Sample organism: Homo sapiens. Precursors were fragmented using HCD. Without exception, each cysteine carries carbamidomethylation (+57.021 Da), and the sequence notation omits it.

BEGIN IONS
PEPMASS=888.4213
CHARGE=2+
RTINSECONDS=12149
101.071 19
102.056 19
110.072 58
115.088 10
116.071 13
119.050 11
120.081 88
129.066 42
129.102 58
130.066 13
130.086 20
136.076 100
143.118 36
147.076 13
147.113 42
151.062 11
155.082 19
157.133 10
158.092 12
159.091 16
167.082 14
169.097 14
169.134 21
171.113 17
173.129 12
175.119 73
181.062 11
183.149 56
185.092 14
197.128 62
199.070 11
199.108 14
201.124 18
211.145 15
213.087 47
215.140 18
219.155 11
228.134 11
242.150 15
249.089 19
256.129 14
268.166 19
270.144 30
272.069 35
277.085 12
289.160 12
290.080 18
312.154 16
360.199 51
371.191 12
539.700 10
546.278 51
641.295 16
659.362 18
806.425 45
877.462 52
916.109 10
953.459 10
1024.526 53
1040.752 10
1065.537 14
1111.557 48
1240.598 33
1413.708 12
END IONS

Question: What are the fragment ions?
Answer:
  175.12 y1
  289.16 y3
  360.20 y4
  546.28 y5
  659.36 y6
  806.43 y7
  877.46 y8
  1024.53 y9
  1111.56 y10
  1240.60 y11
  158.09 y1-NH3
  270.14 b3-H2O
  371.19 b4-H2O
  147.08 a2
  102.06 Imm-E
  120.08 Imm-F
  159.09 Imm-W

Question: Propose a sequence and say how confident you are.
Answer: SSLTM[+15.9949]ESFAFLWAGGR
Conf.: 99%

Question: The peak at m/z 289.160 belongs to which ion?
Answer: m/z 289.160 is identified as y3, representing the last 3 residues (GGR), charge 1+.

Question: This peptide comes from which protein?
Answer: Heterogeneous nuclear ribonucleoprotein U (HNRNPU, Q00839), residues 309 to 324.